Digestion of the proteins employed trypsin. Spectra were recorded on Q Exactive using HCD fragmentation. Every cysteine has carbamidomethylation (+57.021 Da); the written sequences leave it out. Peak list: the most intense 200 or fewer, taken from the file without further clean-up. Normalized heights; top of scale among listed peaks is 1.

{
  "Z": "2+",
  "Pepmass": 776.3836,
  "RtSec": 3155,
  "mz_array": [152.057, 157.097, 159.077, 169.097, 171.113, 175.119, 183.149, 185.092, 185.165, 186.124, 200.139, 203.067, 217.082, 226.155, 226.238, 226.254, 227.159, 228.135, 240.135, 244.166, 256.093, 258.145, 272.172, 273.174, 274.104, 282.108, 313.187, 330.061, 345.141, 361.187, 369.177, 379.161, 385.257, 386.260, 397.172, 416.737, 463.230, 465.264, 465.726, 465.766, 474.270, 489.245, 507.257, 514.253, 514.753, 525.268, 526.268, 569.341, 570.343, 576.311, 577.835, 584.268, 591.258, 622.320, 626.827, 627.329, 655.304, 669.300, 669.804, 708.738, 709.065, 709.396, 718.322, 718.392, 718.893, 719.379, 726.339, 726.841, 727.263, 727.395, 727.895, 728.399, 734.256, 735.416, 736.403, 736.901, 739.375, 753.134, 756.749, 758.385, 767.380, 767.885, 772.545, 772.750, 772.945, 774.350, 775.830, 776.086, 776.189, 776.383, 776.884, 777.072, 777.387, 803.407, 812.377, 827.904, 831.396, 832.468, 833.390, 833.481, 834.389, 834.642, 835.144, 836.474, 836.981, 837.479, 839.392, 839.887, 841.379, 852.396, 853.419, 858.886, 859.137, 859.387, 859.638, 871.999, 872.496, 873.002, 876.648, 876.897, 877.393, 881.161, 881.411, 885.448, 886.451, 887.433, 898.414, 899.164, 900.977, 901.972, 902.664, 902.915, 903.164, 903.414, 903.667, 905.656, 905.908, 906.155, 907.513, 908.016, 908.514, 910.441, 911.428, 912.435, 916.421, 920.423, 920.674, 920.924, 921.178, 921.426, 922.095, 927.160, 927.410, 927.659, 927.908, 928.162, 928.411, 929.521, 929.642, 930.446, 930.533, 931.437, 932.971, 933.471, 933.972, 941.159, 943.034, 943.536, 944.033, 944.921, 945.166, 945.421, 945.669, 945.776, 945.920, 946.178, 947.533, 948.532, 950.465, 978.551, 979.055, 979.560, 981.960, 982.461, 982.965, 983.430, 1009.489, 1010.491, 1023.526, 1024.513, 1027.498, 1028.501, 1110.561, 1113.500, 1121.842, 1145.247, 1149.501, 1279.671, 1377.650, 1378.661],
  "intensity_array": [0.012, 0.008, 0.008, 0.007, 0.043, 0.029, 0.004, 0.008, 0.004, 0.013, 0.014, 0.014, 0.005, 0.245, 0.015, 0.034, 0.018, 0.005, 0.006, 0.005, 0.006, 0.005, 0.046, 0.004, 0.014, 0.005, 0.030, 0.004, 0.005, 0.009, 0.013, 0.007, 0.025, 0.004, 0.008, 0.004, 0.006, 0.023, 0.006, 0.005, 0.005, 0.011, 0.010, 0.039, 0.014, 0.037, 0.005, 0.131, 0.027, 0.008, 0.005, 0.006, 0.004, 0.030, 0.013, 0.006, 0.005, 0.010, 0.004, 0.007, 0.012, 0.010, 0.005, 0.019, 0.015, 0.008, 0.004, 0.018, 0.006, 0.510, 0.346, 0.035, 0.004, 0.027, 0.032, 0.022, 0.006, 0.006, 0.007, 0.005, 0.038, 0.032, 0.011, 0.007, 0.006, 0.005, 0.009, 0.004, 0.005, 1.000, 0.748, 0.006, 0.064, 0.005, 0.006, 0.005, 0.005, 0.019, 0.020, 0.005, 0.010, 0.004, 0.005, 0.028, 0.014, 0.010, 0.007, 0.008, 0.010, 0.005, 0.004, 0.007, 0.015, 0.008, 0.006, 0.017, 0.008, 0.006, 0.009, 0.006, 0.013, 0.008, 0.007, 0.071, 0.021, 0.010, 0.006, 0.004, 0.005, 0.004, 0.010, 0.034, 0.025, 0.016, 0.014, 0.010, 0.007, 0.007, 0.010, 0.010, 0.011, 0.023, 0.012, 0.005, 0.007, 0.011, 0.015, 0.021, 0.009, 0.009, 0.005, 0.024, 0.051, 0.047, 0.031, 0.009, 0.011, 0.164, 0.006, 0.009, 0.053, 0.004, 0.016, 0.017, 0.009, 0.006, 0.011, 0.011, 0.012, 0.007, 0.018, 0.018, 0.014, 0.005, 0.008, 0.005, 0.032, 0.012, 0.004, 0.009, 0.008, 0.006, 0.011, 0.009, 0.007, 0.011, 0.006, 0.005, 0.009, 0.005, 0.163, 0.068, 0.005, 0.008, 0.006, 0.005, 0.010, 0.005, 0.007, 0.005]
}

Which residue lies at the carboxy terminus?
It is arginine (R).

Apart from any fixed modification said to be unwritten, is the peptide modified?
Yes. To be listed: cyclisation to pyroglutamate on the N-terminus and phosphorylation on S9.

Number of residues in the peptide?
Peptide length = 14 residues.

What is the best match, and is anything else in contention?
[-17.0265]-QTSPKPPPS[+79.9663]PSPLR
Confidence in the match: 0.99

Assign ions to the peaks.
- 175.119: y1
- 385.257: y3
- 569.341: y5
- 833.390: y7
- 930.446: y8
- 465.726: y8++
- 1027.498: y9
- 514.253: y9++
- 626.827: y11++
- 397.172: b4
- 525.268: b5
- 622.320: b6
- 719.379: b7
- 983.430: b9
- 1377.650: b13
- 718.322: y6-H2O
- 735.416: y7-H3PO4
- 832.468: y8-H3PO4
- 416.737: y8-H3PO4++
- 929.521: y9-H3PO4
- 1009.489: y9-H2O
- 465.264: y9-H3PO4++
- 577.835: y11-H3PO4++
- 282.108: b3-H2O
- 379.161: b4-H2O
- 507.257: b5-H2O
- 885.448: b9-H3PO4
- 1149.501: b11-H2O
- 1279.671: b13-H3PO4
- 185.092: a2
- 369.177: a4
- 727.395: precursor-H3PO4++
- 767.380: precursor-H2O++
- 776.383: precursor++
- 226.155: internal PK
- 313.187: internal SPK
- 227.159: internal PK iso1
- 386.260: y3 iso1
- 465.766: y9-H3PO4++ iso1
- 514.753: y9++ iso1
- 526.268: b5 iso1
- 570.343: y5 iso1
- 627.329: y11++ iso1
- 727.895: precursor-H3PO4++ iso1
- 728.399: precursor-H3PO4++ iso2
- 767.885: precursor-H2O++ iso1
- 776.884: precursor++ iso1
- 777.387: precursor++ iso2
- 834.389: y7 iso1
- 886.451: b9-H3PO4 iso1
- 1010.491: y9-H2O iso1
- 1028.501: y9 iso1
- 1378.661: b13 iso1

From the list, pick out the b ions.
b4, b5, b6, b7, b9 and b13.

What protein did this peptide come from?
UDP-glucuronic acid decarboxylase 5 (UXS5, Q9SN95), residues 7 to 20.